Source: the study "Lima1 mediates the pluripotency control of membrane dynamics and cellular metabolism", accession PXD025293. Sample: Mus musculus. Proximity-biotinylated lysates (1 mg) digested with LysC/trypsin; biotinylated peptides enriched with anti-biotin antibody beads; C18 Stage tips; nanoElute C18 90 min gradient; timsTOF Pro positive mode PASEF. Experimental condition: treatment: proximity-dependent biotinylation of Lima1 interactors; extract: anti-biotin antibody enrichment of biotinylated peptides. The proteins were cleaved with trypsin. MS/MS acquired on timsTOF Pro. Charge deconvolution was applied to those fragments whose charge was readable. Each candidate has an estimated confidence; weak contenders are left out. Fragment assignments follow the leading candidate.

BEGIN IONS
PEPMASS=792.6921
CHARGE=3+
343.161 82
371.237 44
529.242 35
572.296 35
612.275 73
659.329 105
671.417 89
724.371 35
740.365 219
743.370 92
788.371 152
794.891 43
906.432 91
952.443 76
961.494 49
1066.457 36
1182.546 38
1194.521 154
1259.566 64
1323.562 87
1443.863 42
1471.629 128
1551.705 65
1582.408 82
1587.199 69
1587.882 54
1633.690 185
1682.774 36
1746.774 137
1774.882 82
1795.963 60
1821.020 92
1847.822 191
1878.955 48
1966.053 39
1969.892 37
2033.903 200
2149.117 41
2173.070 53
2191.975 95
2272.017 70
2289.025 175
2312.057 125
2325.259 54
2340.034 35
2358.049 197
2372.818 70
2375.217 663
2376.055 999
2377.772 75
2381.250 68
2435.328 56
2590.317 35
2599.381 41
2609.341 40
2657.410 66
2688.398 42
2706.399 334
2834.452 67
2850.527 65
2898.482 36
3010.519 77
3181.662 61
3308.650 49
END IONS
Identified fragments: 572.296 y4+; 659.329 y5+ +S; 788.371 y6+ +E; 1066.457 y8+ +DY; 1194.521 y10+ +GA; 1323.562 y11+ +E; 1633.690 y13+ +YF; 1746.774 y14+ +I; 1847.822 y15+ +T; 2033.903 y16+ +W; 2191.975 y18+ +GT; 2289.025 y19+ +P; 343.161 b4+; 529.242 b5+ +W; 743.370 b7+ +TI; 906.432 b8+ +Y; 1182.546 b10+ +FE; 371.237 y3-CH4SO+; 724.371 y6-CH4SO+; 1259.566 y11-CH4SO+; 1682.774 y14-CH4SO+; 2272.017 y19-NH3+; 612.275 b6-H2O+; 2376.055 precursor+
Sequence: SPGTWTIYFEGADYESHLM[Oxidation]R (0.99)
Share of listed intensity explained: 47%
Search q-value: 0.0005
Species: Mus musculus
Order not fixed by the main ion series: G3-T4, G11-A12, D13-Y14, H17-R20